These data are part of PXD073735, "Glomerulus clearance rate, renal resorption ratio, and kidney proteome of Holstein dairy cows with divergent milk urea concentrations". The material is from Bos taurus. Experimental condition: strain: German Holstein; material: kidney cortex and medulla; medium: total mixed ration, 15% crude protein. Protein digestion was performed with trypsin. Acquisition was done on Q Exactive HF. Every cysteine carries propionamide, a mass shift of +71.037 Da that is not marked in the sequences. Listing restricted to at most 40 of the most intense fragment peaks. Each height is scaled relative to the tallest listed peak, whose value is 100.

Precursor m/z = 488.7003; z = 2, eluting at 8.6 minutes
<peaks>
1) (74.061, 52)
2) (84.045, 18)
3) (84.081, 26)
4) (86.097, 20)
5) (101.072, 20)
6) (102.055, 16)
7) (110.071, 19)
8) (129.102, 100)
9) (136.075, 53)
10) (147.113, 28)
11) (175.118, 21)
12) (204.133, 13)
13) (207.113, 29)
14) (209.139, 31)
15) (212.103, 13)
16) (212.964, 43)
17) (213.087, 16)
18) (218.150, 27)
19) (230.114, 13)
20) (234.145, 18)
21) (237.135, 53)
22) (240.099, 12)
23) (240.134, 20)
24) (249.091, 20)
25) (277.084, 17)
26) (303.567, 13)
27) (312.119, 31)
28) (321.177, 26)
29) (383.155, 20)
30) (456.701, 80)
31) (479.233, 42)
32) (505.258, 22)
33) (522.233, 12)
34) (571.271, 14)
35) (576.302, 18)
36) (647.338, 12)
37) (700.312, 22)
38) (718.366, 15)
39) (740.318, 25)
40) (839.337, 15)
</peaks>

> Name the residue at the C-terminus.
Lysine, written K.

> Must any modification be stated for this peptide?
Yes. To be listed: oxidation on M1.

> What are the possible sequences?
1. M(+15.99)EESYSSK (prob. 0.99)

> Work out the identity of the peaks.
- y1, 147.113
- y2, 234.145
- y3, 321.177
- y5, 571.271
- y6, 700.312
- b2, 277.084
- y1-H2O, 129.102
- b2-CH4SO, 213.087
- a2, 249.091
- p-CH4SO^2, 456.701
- imm E-H2O, 84.045
- imm K-NH3, 84.081
- imm E, 102.055
- imm Y, 136.075

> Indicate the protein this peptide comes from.
Thymopoietin (TMPO, F1MCA8), residues 580 to 587.